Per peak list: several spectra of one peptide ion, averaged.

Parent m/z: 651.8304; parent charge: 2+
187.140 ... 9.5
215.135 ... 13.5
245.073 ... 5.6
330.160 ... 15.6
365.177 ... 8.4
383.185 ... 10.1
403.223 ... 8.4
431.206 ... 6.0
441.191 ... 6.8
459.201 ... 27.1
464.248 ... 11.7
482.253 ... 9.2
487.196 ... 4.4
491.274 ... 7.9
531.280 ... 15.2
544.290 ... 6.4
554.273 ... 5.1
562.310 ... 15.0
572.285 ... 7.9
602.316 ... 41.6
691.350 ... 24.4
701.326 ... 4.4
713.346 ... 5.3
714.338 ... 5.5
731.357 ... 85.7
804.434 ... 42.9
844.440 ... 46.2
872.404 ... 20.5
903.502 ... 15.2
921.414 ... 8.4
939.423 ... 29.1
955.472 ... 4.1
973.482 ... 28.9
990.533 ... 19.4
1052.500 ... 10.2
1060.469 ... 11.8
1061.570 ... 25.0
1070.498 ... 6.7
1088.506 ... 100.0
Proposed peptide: TIDEIEAQLDR
Conf.: very strong
Modified residues: none
Formula: C54H91N15O22
Share of listed intensity explained: 63%
Stretches of unproven order: T1-I2, L9-R11
Ions assigned: 403.223 (y3) | 531.280 (y4) | 602.316 (y5) | 731.357 (y6) | 844.440 (y7) | 973.482 (y8) | 1088.506 (y9) | 215.135 (b2) | 330.160 (b3) | 459.201 (b4) | 572.285 (b5) | 701.326 (b6) | 713.346 (y6-H2O) | 714.338 (y6-NH3) | 955.472 (y8-H2O) | 1070.498 (y9-H2O) | 441.191 (b4-H2O) | 554.273 (b5-H2O) | 187.140 (a2) | 431.206 (a4) | 544.290 (a5) | 245.073 (int(DE)) | 487.196 (int(DEIE))

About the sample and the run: Taxon: Zea mays. Ion dissociation was performed by CID.